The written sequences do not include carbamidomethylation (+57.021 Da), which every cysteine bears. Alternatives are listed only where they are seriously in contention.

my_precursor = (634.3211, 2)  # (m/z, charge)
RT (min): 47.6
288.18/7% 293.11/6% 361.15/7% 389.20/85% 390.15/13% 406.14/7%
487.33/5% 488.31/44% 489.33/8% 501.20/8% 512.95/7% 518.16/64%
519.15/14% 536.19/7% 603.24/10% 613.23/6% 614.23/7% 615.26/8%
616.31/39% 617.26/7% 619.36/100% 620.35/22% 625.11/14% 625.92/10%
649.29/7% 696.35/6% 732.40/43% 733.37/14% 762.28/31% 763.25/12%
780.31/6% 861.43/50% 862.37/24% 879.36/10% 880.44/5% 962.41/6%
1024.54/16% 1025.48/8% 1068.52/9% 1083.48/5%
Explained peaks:
y2 +LR: 288.18
y3 +T: 389.20
y4 +V: 488.31
y5 +M: 619.36
y6 +I: 732.40
y7 +E: 861.43
y8 +Y: 1024.54
y8++: 512.95
b4: 536.19
b5 +I: 649.29
b6 +M: 780.31
b7 +V: 879.36
b4-H2O: 518.16
b6-H2O: 762.28
b8-H2O: 962.41
parent-H2O++: 625.11
y4 isotope: 489.33
y5 isotope: 620.35
y6 isotope: 733.37
b7 isotope: 880.44
y8 isotope: 1025.48
Assignment: ENYEIMVTLR [high]
Modified residues: none; Theoretical neutral mass: 1266.6278 Da; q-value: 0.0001; From protein: Uncharacterized protein (CHLRE_11g478800v5, A0A2K3D8I4); Position in protein: 255-264; Organism: Chlamydomonas reinhardtii; Precursor neutral mass: 1266.628 Da

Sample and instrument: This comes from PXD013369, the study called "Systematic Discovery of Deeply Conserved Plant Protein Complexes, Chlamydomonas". The sample was sourced from Chlamydomonas reinhardtii. Sample details: run type: fraction series; material: whole cells; fraction: 50. Proteolysis was carried out with trypsin. Fragmentation technique: CID. MS2 resolution: low (0.5 m/z tolerance).